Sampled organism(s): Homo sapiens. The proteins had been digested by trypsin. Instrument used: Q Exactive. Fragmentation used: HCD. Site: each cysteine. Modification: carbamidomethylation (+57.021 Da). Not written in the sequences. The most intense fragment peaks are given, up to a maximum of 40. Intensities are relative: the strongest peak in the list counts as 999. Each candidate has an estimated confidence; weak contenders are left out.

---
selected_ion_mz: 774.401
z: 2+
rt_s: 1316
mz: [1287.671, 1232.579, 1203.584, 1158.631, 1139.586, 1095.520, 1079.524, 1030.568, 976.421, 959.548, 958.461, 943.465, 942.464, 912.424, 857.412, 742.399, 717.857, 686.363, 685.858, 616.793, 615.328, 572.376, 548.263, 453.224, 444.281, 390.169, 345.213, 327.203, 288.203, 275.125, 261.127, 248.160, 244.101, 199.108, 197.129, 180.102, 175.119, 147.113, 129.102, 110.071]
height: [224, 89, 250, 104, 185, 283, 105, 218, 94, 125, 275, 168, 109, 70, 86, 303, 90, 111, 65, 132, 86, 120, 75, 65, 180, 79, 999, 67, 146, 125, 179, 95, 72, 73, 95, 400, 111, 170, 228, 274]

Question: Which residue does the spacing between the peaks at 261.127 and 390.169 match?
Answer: A gap of 129.042 fits glutamate (E), residue mass 129.043.

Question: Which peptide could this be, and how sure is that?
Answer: LM(+15.99)EQACNIKVPTK [high]

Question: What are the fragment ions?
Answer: y1-H2O = 129.102, y1 = 147.113, b2-CH4SO = 197.129, internal-PT = 199.108, y2 = 248.160, b2 = 261.127, y3-H2O = 327.203, y3 = 345.213, b3 = 390.169, y4 = 444.281, y5 = 572.376, y12-CH4SO++ = 685.858, y12++ = 717.857, parent-CH4SO++ = 742.399, b8-CH4SO = 912.424, b8 = 976.421, y9 = 1030.568, b10-CH4SO = 1139.586, y10 = 1158.631, b10 = 1203.584, y11 = 1287.671